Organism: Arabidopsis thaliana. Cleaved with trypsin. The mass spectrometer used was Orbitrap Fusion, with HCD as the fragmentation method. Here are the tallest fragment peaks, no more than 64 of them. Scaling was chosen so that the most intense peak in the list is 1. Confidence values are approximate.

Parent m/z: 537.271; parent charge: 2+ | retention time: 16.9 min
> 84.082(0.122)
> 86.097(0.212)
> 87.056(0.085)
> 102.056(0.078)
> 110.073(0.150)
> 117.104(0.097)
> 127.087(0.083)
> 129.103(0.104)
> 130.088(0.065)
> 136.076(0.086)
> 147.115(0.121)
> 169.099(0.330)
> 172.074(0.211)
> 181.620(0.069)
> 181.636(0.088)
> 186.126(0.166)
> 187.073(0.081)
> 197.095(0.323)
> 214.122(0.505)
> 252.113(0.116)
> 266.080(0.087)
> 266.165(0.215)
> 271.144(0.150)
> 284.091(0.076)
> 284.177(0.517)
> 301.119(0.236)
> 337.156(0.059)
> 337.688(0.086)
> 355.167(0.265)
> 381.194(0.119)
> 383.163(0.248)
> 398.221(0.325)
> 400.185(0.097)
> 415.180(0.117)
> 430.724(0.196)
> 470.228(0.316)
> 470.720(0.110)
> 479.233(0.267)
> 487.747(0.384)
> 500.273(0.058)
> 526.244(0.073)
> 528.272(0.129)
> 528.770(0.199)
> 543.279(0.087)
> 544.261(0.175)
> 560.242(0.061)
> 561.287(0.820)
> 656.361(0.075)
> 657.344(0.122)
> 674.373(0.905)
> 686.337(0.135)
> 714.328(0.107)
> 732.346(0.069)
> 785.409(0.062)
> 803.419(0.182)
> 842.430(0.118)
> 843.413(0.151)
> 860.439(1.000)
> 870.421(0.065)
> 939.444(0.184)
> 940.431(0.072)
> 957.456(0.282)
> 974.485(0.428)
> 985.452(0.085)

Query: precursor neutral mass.
1072.527 Da, where the mass equals 2 times (m/z − 1.00728).

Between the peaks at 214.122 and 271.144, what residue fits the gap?
The residue matching the gap of 57.022 is glycine (G), residue mass 57.021.

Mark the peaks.
| m/z | ion |
|---|---|
| 84.082 | Imm-K-NH3 |
| 86.097 | Imm-L/I |
| 87.056 | Imm-N |
| 102.056 | Imm-E |
| 110.073 | Imm-H |
| 129.103 | y1-H2O |
| 130.088 | y1-NH3 |
| 136.076 | Imm-Y |
| 147.115 | y1 |
| 172.074 | int. NG |
| 186.126 | a2 |
| 187.073 | int. GE |
| 197.095 | b2-NH3 |
| 214.122 | b2 |
| 252.113 | int. NH |
| 266.165 | y2-H2O |
| 271.144 | b3 |
| 284.177 | y2 |
| 301.119 | int. NGE |
| 337.688 | y5²⁺ |
| 381.194 | y3-NH3 |
| 383.163 | b4-NH3 |
| 398.221 | y3 |
| 400.185 | b4 |
| 415.180 | int. YNH |
| 430.724 | y7²⁺ |
| 479.233 | y8-NH3²⁺ |
| 487.747 | y8²⁺ |
| 528.272 | precursor-H2O²⁺ |
| 528.770 | precursor-NH3²⁺ |
| 543.279 | y4-H2O |
| 544.261 | y4-NH3 |
| 561.287 | y4 |
| 657.344 | y5-NH3 |
| 674.373 | y5 |
| 785.409 | y6-H2O |
| 803.419 | y6 |
| 842.430 | y7-H2O |
| 843.413 | y7-NH3 |
| 860.439 | y7 |
| 957.456 | y8-NH3 |
| 974.485 | y8 |

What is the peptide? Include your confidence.
VNGEIYNHK, 99%

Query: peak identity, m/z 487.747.
The identity of the m/z 487.747 peak is y8²⁺: the last 8 residues (NGEIYNHK), charge 2+.

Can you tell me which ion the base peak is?
The peak at m/z 860.439 comes from y7, that is, the last 7 residues (GEIYNHK), charge 1+.

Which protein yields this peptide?
Asparagine synthetase [glutamine-hydrolyzing] 2 (ASN2, Q9LV77), residues 74 to 82; it is shared, with other genes numbering 4.